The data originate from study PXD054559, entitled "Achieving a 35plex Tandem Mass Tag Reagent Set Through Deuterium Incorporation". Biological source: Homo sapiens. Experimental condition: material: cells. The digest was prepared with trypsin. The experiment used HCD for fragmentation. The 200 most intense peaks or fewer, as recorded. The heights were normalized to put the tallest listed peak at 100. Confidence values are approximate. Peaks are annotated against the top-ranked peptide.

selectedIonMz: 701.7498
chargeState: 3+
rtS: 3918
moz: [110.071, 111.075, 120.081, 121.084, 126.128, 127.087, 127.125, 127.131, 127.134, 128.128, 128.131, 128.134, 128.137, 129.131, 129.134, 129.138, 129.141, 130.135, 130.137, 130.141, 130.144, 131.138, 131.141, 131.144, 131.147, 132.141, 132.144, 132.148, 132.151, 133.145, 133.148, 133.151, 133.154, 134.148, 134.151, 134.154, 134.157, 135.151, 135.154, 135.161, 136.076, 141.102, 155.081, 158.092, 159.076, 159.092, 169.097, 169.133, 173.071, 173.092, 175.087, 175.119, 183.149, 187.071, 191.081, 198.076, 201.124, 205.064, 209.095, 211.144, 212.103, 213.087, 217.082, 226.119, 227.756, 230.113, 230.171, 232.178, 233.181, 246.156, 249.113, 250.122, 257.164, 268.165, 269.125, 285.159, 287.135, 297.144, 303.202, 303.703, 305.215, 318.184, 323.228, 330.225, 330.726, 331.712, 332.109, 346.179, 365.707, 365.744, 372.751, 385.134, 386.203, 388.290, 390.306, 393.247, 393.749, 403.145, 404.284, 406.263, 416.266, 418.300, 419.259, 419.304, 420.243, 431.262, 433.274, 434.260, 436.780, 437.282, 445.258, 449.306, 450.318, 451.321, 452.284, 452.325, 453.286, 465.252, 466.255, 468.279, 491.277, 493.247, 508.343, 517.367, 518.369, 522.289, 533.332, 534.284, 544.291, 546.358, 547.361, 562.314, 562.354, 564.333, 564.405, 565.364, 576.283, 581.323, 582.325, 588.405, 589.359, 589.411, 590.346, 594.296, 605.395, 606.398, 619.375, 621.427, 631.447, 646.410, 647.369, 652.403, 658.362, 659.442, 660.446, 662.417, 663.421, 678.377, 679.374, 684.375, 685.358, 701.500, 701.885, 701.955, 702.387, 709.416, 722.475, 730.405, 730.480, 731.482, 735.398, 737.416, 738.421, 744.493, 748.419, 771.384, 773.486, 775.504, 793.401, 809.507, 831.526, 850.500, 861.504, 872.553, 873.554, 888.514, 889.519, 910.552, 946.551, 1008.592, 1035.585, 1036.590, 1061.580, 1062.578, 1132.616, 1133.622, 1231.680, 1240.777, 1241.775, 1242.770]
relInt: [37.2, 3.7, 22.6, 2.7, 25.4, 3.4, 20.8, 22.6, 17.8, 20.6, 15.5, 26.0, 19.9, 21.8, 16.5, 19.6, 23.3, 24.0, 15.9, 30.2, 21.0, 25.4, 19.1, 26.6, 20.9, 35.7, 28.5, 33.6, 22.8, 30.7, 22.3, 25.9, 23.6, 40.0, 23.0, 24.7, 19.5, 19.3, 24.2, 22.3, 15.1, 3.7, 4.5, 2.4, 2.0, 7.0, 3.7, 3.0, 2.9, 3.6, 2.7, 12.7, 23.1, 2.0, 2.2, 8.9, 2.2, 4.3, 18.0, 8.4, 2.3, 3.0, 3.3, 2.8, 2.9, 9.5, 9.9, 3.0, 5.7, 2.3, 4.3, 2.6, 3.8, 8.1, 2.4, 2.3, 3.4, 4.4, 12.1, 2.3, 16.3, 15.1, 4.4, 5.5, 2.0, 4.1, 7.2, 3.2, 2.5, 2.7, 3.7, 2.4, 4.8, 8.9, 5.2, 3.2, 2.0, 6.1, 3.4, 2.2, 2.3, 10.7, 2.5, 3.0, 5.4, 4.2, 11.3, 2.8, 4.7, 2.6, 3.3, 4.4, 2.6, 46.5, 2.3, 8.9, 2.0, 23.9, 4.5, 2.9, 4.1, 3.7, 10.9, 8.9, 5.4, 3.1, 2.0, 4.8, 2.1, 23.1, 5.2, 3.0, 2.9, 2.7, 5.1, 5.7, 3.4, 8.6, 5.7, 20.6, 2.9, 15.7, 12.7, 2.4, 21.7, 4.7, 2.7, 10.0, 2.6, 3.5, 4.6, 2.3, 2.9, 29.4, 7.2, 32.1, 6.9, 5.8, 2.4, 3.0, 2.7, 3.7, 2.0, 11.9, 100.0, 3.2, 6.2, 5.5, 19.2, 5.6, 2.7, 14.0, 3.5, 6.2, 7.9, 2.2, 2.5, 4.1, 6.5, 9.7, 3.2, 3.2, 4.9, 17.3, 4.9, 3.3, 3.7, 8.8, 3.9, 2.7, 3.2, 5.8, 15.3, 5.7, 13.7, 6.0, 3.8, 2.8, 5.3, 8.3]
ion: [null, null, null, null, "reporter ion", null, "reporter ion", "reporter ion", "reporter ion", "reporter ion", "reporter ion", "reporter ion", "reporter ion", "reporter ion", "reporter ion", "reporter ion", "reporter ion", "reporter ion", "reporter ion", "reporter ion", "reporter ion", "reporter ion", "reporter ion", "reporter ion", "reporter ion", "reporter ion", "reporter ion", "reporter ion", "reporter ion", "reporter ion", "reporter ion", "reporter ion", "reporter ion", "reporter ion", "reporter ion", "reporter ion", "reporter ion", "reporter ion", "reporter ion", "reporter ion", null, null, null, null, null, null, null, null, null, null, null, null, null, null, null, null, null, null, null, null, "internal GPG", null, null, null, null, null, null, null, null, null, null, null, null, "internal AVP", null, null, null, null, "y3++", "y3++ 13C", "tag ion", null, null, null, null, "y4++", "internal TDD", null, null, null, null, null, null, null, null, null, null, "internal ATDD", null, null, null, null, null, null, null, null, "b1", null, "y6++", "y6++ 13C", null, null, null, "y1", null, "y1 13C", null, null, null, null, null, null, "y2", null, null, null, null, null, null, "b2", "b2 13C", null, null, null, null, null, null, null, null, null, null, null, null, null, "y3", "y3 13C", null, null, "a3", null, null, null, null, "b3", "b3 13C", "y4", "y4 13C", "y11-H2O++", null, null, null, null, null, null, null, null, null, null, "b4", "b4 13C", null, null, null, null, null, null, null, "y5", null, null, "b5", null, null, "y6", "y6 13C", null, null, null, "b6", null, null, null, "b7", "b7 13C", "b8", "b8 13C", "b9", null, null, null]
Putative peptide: (tmtpro)-QLIATDDAVPLGPGK(tmtpro) (0.99)
Mods: a TMTpro tag on the N-terminus and a TMTpro tag on K15 | Chemical formula: C82[13C]14H161N19[15N]4O28 | Monoisotopic mass: 2102.2233 Da | Cleavages seen: 14 of 14 | Stretches of unproven order: none